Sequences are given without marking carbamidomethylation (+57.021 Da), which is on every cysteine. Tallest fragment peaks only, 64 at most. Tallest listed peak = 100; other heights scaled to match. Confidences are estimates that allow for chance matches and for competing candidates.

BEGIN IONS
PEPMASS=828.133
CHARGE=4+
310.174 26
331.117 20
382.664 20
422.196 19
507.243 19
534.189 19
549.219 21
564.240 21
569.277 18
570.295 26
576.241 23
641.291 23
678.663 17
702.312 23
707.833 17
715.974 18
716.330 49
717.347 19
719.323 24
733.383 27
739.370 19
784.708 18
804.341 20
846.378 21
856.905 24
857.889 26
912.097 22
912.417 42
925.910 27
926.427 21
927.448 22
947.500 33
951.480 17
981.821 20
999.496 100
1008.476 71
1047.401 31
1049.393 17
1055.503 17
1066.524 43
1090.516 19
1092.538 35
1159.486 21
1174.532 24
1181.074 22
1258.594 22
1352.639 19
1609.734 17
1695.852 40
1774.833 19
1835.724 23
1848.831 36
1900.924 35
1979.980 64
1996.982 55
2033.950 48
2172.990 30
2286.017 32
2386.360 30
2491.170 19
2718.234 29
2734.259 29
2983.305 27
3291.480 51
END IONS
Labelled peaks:
310.174	y2
569.277	y4
716.330	y5
1848.831	y14
1066.524	y17++
2734.259	y22
912.097	y22+++
576.241	b5
1008.476	y16-NH3++
1047.401	b9-H2O
2286.017	b20-NH3
2983.305	b25-NH3
Hits:
1. QCTSVNMEDLVIAHHEMGHIQYFMQYK (toss-up, 60%)
Neutral mass: 3308.503 Da

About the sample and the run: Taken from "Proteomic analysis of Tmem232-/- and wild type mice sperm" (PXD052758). Species of origin: Mus musculus. Sample details: material: sperm from caudal epididymis; time: 8 weeks old; multiplexed genotypes: Tmem232 knockout and wild type. Digestion: trypsin. Tandem mass spectra were obtained on timsTOF Pro. Peaks come from MaxQuant's processed lists, in which most multiply charged fragments are given as 1+.